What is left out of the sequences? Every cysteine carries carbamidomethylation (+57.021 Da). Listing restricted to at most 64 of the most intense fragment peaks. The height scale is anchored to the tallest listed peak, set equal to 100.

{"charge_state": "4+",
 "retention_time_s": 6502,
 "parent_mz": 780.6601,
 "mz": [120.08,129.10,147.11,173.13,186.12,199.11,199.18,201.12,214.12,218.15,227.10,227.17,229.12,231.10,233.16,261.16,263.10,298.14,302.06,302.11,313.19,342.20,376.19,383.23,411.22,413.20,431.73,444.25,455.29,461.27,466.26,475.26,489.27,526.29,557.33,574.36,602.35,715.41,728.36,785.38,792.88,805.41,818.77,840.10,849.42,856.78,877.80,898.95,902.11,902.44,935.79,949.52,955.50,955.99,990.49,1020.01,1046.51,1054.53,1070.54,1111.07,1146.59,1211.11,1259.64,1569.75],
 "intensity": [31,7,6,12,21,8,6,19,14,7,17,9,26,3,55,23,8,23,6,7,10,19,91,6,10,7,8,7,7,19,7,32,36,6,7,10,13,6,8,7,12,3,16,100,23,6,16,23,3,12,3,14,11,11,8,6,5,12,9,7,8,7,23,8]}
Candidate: LFDLLPEAIQEQLM[Oxidation]LERDPHGNVQVAK
Certainty: confident
Monoisotopic mass: 3118.6121 Da
Precursor mass error: -0.3 ppm
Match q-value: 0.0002
Protein match: Pyrophosphate--fructose 6-phosphate 1-phosphotransferase subunit beta 1 (PFP-BETA1, Q8W4M5)
Organism: Arabidopsis thaliana
Precursor neutral mass: 3118.611 Da
Identified fragments:
- immonium F, 120.08
- y1-18, 129.10
- y1, 147.11
- NV-28 internal, 186.12
- PE-28 internal, 199.11
- LL-28 internal, 199.18
- y2-17, 201.12
- NV internal, 214.12
- y2, 218.15
- PE internal, 227.10
- LL internal, 227.17
- DL internal, 229.12
- a2, 233.16
- b2, 261.16
- FD internal, 263.10
- PEA internal, 298.14
- AIQ internal, 313.19
- DLL internal, 342.20
- b3, 376.19
- LPEA internal, 411.22
- a4, 461.27
- y9^2, 475.26
- b4, 489.27
- a5, 574.36
- b5, 602.35
- y7, 715.41
- y14^2, 805.41
- y22^3, 840.10
- y23^3, 877.80
- y9, 949.52
- y17^2, 990.49
- y18^2, 1054.53
- y19^2, 1111.07
- y20^2, 1146.59
- y21^2, 1211.11
- y22^2, 1259.64

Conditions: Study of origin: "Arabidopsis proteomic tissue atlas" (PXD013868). Organism(s): Arabidopsis thaliana. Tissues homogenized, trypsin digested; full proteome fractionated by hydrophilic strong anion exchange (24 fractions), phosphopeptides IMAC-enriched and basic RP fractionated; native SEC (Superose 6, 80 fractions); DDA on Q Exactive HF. Sample conditions: strain: Columbia-0; genotype: wild type. Protease: trypsin. Instrument: Q Exactive HF, HCD.